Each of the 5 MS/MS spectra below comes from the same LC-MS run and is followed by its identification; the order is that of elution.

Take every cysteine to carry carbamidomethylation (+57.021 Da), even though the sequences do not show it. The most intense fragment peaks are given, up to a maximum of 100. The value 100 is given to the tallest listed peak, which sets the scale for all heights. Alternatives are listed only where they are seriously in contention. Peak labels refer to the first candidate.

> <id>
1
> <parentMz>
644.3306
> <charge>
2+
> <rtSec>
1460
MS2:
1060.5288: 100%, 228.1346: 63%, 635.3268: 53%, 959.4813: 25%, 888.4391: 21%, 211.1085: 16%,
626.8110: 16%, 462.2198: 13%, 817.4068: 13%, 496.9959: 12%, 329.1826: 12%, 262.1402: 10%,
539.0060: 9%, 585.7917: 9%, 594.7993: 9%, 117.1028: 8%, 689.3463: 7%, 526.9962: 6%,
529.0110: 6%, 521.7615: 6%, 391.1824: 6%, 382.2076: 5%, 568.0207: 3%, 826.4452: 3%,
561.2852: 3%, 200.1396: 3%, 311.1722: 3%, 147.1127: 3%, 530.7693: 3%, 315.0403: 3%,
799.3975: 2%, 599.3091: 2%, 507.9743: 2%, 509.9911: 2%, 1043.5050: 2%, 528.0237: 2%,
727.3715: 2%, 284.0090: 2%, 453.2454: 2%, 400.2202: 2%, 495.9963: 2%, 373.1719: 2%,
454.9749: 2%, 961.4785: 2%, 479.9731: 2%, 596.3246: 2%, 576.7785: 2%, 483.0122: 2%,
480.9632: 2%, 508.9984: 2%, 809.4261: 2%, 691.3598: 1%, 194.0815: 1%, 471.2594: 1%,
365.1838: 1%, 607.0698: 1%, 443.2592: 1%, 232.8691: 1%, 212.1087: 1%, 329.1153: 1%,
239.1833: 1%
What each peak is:
y_1 +K: 147.1127
y_2 +D: 262.1402
y_3 +E: 391.1824
y_4 +A: 462.2198
y_5 +V: 561.2852
y_6 +Q: 689.3463
y_7 +Q: 817.4068
y_8 +A: 888.4391
y_9 +A: 959.4813
y_10 +T: 1060.5288
y_10^2: 530.7693
y_11^2 +Q: 594.7993
b_2 +VQ: 228.1346
b_3 +T: 329.1826
b_4 +A: 400.2202
b_5 +A: 471.2594
b_6 +Q: 599.3091
b_7 +Q: 727.3715
b_8 +V: 826.4452
y_3-H2O: 373.1719
y_7-H2O: 799.3975
y_10-NH3: 1043.5050
y_10-H2O^2: 521.7615
y_11-H2O^2: 585.7917
b_2-NH3: 211.1085
b_3-H2O: 311.1722
b_4-H2O: 382.2076
b_5-H2O: 453.2454
b_8-NH3: 809.4261
a_2: 200.1396
a_5: 443.2592
parent-H2O^2: 635.3268
Candidate peptides:
  VQTAAQQVAEDK (0.99)
Protein: Protein Hikeshi (HIKESHI, Q53FT3)
Measured neutral mass: 1286.647 Da

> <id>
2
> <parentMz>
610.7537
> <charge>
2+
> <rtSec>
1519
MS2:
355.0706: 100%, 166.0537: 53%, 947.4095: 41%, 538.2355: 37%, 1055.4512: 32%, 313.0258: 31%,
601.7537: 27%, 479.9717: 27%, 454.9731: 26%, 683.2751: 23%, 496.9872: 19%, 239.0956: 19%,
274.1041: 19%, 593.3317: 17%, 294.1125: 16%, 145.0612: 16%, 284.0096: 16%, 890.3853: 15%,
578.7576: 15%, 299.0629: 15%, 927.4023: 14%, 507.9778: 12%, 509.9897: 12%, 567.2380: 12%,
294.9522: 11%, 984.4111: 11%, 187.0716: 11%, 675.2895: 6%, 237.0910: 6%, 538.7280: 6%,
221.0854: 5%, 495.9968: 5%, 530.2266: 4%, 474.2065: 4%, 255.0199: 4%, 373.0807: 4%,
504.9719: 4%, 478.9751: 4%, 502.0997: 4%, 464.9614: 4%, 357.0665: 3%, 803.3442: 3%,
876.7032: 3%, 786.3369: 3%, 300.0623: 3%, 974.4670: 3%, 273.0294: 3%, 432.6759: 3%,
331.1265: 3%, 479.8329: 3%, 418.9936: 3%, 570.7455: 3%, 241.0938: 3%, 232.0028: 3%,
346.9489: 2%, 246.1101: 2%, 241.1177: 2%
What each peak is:
y_1 +M(+15.99): 166.0537
y_2 +A: 237.0910
y_3 +G: 294.1125
y_5 +PF: 538.2355
y_6 +H: 675.2895
y_7 +Q: 803.3442
y_8 +S: 890.3853
y_9 +G: 947.4095
y_9^2: 474.2065
y_10^2 +E: 538.7280
y_11^2 +G: 567.2380
b_2 +SG: 145.0612
b_3 +E: 274.1041
b_4 +G: 331.1265
b_7 +SQH: 683.2751
b_9 +PF: 927.4023
b_10 +G: 984.4111
b_11 +A: 1055.4512
a_3: 246.1101
parent-CH4SO^2: 578.7576
parent-H2O^2: 601.7537
int(GE): 187.0716
Candidate peptides:
  SGEGSQHPFGAM(+15.99) (0.99)
Protein: Protein Hikeshi (HIKESHI, Q53FT3)
Measured neutral mass: 1219.493 Da

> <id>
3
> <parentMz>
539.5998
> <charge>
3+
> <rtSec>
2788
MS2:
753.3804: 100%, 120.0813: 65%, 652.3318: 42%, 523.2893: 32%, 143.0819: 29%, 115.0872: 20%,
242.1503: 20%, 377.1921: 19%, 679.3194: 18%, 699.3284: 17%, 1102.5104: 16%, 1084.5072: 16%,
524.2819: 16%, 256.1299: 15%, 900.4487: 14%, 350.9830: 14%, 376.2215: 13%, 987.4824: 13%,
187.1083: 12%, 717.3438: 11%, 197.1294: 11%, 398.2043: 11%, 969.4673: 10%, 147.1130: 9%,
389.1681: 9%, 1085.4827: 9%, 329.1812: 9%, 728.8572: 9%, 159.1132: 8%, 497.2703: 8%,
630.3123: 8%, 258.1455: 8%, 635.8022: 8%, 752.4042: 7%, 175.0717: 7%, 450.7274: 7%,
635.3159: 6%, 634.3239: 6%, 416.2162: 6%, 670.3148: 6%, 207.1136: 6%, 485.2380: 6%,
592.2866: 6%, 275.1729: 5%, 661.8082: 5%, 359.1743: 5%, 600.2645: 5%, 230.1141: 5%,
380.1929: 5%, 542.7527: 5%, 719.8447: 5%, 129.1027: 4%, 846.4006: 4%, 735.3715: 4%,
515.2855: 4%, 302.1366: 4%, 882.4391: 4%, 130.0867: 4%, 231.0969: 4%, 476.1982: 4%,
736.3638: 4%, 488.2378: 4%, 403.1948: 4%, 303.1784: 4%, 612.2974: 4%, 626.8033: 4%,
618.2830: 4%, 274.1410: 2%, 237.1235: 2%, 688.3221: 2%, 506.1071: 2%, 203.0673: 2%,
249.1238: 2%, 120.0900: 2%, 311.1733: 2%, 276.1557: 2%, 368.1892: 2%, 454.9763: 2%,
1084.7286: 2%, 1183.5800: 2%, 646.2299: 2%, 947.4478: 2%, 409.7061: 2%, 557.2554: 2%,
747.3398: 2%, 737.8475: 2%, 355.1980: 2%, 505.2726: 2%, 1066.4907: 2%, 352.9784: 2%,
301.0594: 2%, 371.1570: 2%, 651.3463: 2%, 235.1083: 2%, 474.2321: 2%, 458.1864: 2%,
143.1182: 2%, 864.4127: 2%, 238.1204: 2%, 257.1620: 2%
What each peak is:
y_1 +K: 147.1130
y_2 +Q: 275.1729
y_3 +T: 376.2215
y_4 +F: 523.2893
y_5 +Q(+0.98): 652.3318
y_6 +T: 753.3804
y_6^2: 377.1921
y_7 +F: 900.4487
y_7^2: 450.7274
y_8 +S: 987.4824
y_9 +D: 1102.5104
y_12^2 +SSV: 688.3221
b_2 +AA: 143.0819
b_3 +V: 242.1503
b_4 +S: 329.1812
b_5 +S: 416.2162
b_6 +V: 515.2855
b_7 +D: 630.3123
b_8 +S: 717.3438
b_9 +F: 864.4127
y_1-H2O: 129.1027
y_1-NH3: 130.0867
y_2-H2O: 257.1620
y_2-NH3: 258.1455
y_4-H2O: 505.2726
y_5-H2O: 634.3239
y_6-H2O: 735.3715
y_6-H2O^2: 368.1892
y_7-H2O: 882.4391
y_8-H2O: 969.4673
y_8-H2O^2: 485.2380
y_9-H2O: 1084.5072
y_9-NH3: 1085.4827
y_9-H2O^2: 542.7527
y_10-H2O: 1183.5800
y_10-H2O^2: 592.2866
y_11-H2O^2: 635.8022
y_12-H2O^2: 679.3194
y_13-H2O^2: 728.8572
b_4-H2O: 311.1733
b_5-H2O: 398.2043
b_6-H2O: 497.2703
b_7-H2O: 612.2974
b_8-H2O: 699.3284
b_9-H2O: 846.4006
b_10-H2O: 947.4478
a_2: 115.0872
int(VS-CO): 159.1132
int(SS): 175.0717
int(VS): 187.1083
int(DS): 203.0673
int(SF-CO): 207.1136
int(TQ): 230.1141
int(TQ(+0.98)): 231.0969
int(SF): 235.1083
int(FT): 249.1238
int(VSS-H2O): 256.1299
int(VSS): 274.1410
int(SVD): 302.1366
int(SSVD): 389.1681
Imm-F: 120.0813
Candidate peptides:
  AAVSSVDSFTQ(+0.98)FTQK (0.99)
Protein: Protein Hikeshi (HIKESHI, Q53FT3)
Measured neutral mass: 1615.778 Da

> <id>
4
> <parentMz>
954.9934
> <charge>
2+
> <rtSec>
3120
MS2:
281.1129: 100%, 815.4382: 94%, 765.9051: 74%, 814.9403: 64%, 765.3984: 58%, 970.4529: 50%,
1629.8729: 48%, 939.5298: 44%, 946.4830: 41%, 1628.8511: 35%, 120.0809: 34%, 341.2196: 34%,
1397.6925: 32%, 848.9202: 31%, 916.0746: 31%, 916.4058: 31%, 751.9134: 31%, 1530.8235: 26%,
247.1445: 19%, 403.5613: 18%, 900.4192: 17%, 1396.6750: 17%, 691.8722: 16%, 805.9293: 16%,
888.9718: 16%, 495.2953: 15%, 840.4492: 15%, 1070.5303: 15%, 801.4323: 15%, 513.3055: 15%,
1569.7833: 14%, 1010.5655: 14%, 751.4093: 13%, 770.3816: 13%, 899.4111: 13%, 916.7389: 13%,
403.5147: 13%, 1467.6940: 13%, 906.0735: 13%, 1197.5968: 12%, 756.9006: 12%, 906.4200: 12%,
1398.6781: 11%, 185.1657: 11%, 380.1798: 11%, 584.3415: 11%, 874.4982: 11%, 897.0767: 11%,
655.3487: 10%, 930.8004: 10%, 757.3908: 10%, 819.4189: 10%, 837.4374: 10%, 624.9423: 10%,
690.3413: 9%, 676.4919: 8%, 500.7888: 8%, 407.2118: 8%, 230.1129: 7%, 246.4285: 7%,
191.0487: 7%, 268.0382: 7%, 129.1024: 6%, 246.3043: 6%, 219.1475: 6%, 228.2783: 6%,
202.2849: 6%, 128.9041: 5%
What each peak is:
y_2 +FD: 281.1129
y_3 +V: 380.1798
y_5 +KF: 655.3487
y_6 +D: 770.3816
y_7 +E: 899.4111
y_8 +A: 970.4529
y_10 +QV: 1197.5968
y_12 +AQ: 1396.6750
y_13 +A: 1467.6940
y_15^2 +QT: 848.9202
b_3 +LVQ: 341.2196
b_5 +TA: 513.3055
b_6 +A: 584.3415
b_8 +QQ: 840.4492
b_9 +V: 939.5298
b_10 +A: 1010.5655
b_13^2 +EDK: 691.8722
b_14^2 +F: 765.3984
b_15 +V: 1628.8511
b_15^2: 814.9403
y_12-NH3^2: 690.3413
b_5-H2O: 495.2953
b_14-NH3^2: 756.9006
b_15-H2O^2: 805.9293
a_2: 185.1657
parent-NH3^2: 946.4830
int(FV-CO): 219.1475
int(QT): 230.1129
int(FV): 247.1445
Imm-F: 120.0809
b_14^2 M+1: 765.9051
b_15^2 M+1: 815.4382
Candidate peptides:
  LVQTAAQQVAEDKFVFD (0.99)
Protein: Protein Hikeshi (HIKESHI, Q53FT3)
Measured neutral mass: 1907.972 Da

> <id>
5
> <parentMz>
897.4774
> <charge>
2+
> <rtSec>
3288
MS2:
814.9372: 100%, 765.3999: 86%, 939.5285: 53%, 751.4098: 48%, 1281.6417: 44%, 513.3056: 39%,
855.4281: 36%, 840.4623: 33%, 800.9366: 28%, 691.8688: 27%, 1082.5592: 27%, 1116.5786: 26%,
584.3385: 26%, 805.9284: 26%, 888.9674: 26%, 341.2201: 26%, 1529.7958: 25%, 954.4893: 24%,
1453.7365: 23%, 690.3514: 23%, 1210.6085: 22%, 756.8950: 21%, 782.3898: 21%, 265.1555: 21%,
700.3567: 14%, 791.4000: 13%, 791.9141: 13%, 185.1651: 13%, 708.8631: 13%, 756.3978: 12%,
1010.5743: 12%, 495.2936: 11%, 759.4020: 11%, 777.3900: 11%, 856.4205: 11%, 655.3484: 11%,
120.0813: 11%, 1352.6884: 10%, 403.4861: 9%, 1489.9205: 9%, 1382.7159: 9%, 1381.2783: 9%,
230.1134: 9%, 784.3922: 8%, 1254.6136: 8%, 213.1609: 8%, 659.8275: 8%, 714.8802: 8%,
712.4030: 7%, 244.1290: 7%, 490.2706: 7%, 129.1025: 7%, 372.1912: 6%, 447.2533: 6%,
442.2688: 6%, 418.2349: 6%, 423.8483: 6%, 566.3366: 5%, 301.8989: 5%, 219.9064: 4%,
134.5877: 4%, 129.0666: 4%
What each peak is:
y_2 +VF: 265.1555
y_5 +DKF: 655.3484
y_6 +E: 784.3922
y_7 +A: 855.4281
y_8 +V: 954.4893
y_9 +Q: 1082.5592
y_10 +Q: 1210.6085
y_11 +A: 1281.6417
y_12 +A: 1352.6884
y_13 +T: 1453.7365
y_14^2 +Q: 791.4000
b_2 +LV: 213.1609
b_3 +Q: 341.2201
b_4 +T: 442.2688
b_5 +A: 513.3056
b_6 +A: 584.3385
b_7 +Q: 712.4030
b_8 +Q: 840.4623
b_9 +V: 939.5285
b_10 +A: 1010.5743
b_12 +ED: 1254.6136
b_13 +K: 1382.7159
b_13^2: 691.8688
b_14 +F: 1529.7958
b_14^2: 765.3999
b_15^2 +V: 814.9372
y_14-H2O^2: 782.3898
b_5-H2O: 495.2936
b_6-H2O: 566.3366
b_14-H2O^2: 756.3978
b_14-NH3^2: 756.8950
b_15-H2O^2: 805.9284
a_2: 185.1651
parent-NH3^2: 888.9674
int(QT): 230.1134
int(DK): 244.1290
int(QTAA): 372.1912
int(DKFV): 490.2706
Imm-F: 120.0813
Candidate peptides:
  LVQTAAQQVAEDKFVF (0.99)
Protein: Protein Hikeshi (HIKESHI, Q53FT3)
Measured neutral mass: 1792.940 Da

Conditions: Organism(s): Homo sapiens. Fragmentation was carried out by HCD.